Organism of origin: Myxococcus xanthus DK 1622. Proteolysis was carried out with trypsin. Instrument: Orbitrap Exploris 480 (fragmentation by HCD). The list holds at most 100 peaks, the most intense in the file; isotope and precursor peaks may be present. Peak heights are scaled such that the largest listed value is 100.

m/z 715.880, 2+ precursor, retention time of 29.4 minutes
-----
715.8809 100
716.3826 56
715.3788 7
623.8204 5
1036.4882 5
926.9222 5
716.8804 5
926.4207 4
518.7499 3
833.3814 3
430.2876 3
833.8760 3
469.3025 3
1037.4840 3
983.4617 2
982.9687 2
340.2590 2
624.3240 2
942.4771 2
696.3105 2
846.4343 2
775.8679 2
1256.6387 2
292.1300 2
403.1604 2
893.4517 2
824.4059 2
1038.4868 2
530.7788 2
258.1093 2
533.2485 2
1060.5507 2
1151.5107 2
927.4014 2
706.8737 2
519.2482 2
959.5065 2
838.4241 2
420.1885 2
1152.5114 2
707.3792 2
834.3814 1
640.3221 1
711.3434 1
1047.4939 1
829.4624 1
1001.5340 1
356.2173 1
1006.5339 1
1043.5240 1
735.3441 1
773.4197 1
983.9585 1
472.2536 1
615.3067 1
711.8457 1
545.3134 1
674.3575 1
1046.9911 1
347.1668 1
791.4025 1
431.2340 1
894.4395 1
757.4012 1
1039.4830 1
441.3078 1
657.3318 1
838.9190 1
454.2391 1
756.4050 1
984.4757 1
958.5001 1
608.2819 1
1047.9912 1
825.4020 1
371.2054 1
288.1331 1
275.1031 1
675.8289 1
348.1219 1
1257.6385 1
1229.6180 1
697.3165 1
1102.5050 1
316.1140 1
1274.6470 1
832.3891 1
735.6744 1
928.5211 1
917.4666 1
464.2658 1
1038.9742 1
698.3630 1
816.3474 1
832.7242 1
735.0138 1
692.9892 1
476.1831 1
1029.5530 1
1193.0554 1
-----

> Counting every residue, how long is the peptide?
Its length is 11 residues.

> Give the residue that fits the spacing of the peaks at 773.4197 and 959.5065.
The gap is 186.0868, which matches tryptophan (W), residue mass 186.0793.

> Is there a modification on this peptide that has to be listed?
No modification to report.

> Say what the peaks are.
430.2876: y3; 545.3134: y4; 674.3575: y5; 773.4197: y6; 959.5065: y7; 1060.5507: y8; 530.7788: y8²⁺; 623.8204: y9²⁺; 371.2054: b3; 472.2536: b4; 757.4012: b6; 1256.6387: b10; 657.3318: y5-NH3; 756.4050: y6-NH3; 942.4771: y7-NH3; 1043.5240: y8-NH3; 615.3067: y9-NH3²⁺; 454.2391: b4-H2O; 640.3221: b5-H2O; 706.8737: p-H2O²⁺; 715.8809: p²⁺; 624.3240: y9²⁺ M+1; 707.3792: p-H2O²⁺ M+1; 716.3826: p²⁺ M+1; 716.8804: p²⁺ M+2; 1257.6385: b10 M+1

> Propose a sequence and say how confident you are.
AIWTWVEDVRR
ID confidence: 99%
Likely co-fragmented peptide: SMEQYQQLWDEAAKDPDKYWGDR (4+), giving 347.1668: y3; 348.1219: b3; 476.1831: b4; 533.2485: y4; 696.3105: y5; 824.4059: y6; 1036.4882: y8; 1151.5107: y9